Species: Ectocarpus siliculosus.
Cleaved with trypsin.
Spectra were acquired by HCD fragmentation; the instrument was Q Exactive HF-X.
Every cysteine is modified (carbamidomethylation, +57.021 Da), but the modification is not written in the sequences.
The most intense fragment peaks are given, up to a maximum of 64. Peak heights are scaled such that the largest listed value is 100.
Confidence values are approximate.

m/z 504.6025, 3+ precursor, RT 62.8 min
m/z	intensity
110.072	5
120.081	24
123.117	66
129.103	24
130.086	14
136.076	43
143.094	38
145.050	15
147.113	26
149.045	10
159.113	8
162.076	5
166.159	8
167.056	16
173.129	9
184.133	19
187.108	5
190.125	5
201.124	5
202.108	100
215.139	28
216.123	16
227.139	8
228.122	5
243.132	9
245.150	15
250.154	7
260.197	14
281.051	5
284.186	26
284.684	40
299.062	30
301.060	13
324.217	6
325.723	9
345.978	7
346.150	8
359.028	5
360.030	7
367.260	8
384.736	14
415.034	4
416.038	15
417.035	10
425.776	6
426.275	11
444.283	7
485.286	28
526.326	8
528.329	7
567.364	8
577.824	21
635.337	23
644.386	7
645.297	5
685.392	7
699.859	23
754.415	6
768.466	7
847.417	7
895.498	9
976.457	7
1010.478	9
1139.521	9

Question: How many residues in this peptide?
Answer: Length: 12 residues.

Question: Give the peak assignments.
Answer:
147.113: y1
260.197: y2
754.415: y6
577.824: y9²⁺
635.337: y10²⁺
699.859: y11²⁺
243.132: b2
645.297: b5
129.103: y1-H2O
130.086: y1-NH3
215.139: a2
136.076: Imm-Y

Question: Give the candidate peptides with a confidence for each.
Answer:
1. LEDMRIPYAYLK, probability 0.99